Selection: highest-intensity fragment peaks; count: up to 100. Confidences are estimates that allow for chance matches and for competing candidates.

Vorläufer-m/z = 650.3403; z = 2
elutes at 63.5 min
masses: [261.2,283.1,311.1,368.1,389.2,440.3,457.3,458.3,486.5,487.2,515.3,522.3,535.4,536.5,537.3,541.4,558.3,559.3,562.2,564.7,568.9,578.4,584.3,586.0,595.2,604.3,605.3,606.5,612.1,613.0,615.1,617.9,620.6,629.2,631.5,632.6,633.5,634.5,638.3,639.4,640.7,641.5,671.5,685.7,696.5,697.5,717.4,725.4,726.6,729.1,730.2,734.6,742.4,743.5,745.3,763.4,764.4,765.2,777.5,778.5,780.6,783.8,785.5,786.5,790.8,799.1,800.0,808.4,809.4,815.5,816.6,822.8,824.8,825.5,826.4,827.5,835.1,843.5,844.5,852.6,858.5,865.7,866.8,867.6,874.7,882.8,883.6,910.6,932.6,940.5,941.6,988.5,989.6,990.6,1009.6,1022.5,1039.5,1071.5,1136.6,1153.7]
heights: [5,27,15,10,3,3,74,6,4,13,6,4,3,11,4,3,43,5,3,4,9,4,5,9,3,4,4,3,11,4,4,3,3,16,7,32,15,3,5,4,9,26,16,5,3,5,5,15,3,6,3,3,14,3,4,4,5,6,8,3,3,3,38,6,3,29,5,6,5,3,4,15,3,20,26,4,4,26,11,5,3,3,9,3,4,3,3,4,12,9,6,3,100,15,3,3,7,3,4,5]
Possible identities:
  YFGFNLTPVNK (99%)
Monoisotopic mass: 1298.6659 Da; Mass error: +0.1 ppm; Intensity explained: 62%; Backbone bonds with an ion: 10 of 10
Fragment ions: y2 at 261.2; a2 at 283.1; b2 at 311.1; b3 at 368.1; y4 at 457.3; y4 isotope at 458.3; a4 at 487.2; b4 at 515.3; y5 at 558.3; y5 isotope at 559.3; y10++ at 568.9; b5 at 629.2; prec-H2O++ at 641.5; y6 at 671.5; b6-NH3 at 725.4; b6 at 742.4; b6 isotope at 743.5; y7 at 785.5; y7 isotope at 786.5; b7-H2O at 825.5; b7-NH3 at 826.4; b7-NH3 isotope at 827.5; b7 at 843.5; b7 isotope at 844.5; y8 at 932.6; b8 at 940.5; b8 isotope at 941.6; y9 at 989.6; y9 isotope at 990.6; b9-NH3 at 1022.5; b9 at 1039.5; b10 at 1153.7

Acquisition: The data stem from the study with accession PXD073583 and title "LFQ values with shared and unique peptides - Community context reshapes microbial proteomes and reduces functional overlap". The sample: medium: YCFA medium. Proteins were proteolysed with trypsin. The technique used to fragment the peptides was CID. Low-resolution MS/MS; allow 0.5 m/z on fragment masses.